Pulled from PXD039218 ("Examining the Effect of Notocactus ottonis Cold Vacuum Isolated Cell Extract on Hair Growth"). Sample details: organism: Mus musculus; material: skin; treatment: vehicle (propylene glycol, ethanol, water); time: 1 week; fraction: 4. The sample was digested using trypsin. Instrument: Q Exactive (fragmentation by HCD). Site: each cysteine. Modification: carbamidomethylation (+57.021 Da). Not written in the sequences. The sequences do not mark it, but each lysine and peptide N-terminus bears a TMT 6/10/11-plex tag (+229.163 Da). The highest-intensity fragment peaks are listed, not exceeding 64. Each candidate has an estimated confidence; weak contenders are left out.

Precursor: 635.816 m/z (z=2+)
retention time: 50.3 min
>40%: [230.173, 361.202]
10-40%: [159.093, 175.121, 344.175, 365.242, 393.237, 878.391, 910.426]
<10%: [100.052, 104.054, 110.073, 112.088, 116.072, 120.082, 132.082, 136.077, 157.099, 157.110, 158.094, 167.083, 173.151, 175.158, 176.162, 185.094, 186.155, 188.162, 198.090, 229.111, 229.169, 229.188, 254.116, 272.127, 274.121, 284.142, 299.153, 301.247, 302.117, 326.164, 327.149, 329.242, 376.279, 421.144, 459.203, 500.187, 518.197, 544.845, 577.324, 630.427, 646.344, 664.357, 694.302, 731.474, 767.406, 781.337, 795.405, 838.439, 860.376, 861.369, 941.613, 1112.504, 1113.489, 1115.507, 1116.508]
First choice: YPSSMDWR
Match confidence: 0.99
Intensity explained: 78%
From protein: Pro-cathepsin H (Ctsh, P49935)
Annotated peaks:
104.054,imm M
112.088,imm R-17
136.077,imm Y
157.099,PS-28 internal
157.110,y1-18
158.094,y1-17
159.093,imm W
167.083,PS-18 internal
175.121,y1
185.094,PS internal
230.173,tag ion
254.116,PSS-18 internal
272.127,PSS internal
274.121,DW-28 internal
302.117,DW internal
344.175,y2-17
361.202,y2
365.242,a1
393.237,b1
421.144,SSMD internal
459.203,y3-17
518.197,PSSMD internal
577.324,b3
646.344,b4-18
664.357,b4
694.302,y5
767.406,a5
781.337,y6
795.405,b5
860.376,y7-18
861.369,y7-17
878.391,y7
910.426,b6